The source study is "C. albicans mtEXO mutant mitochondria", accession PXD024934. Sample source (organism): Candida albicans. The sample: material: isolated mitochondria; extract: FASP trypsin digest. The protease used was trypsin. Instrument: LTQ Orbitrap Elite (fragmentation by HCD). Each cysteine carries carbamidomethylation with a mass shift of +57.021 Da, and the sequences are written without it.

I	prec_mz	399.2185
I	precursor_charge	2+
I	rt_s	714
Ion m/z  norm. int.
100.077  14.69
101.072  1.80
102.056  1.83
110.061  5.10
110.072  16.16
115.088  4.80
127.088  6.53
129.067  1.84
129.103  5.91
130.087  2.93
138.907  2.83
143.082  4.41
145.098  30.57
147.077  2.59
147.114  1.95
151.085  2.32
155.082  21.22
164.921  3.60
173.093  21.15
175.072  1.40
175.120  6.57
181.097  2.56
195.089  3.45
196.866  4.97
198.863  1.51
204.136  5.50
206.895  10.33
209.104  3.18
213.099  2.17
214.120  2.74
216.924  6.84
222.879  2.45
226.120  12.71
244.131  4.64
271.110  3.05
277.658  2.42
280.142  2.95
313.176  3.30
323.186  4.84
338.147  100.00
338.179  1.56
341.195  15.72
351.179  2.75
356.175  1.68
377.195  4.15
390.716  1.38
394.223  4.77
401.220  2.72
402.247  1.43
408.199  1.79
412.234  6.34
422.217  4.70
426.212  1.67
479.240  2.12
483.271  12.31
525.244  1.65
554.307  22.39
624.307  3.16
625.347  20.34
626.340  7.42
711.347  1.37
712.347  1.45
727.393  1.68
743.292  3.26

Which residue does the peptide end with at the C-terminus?
Lysine (K)

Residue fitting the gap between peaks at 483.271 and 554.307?
The gap equals 71.036 and corresponds to alanine (A), which has a residue mass of 71.037.

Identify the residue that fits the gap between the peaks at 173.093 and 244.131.
The separation is 71.038, consistent with alanine (A) at residue mass 71.037.

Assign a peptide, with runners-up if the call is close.
ATAAAAHGK, high

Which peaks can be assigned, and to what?
y1 147.114
y2 204.136
y3 341.195
y4 412.234
y5 483.271
y6 554.307
y6 2+ 277.658
y7 625.347
y7 2+ 313.176
b2 173.093
b3 244.131
y1-H2O 129.103
y1-NH3 130.087
y3-H2O 323.186
y4-H2O 394.223
b2-H2O 155.082
b3-H2O 226.120
a2 145.098
int. AA-CO 115.088
int. AA 143.082
int. HG 195.089
int. AH 209.104
int. AAA 214.120
int. AAH 280.142
int. AAAH 351.179
imm. H 110.072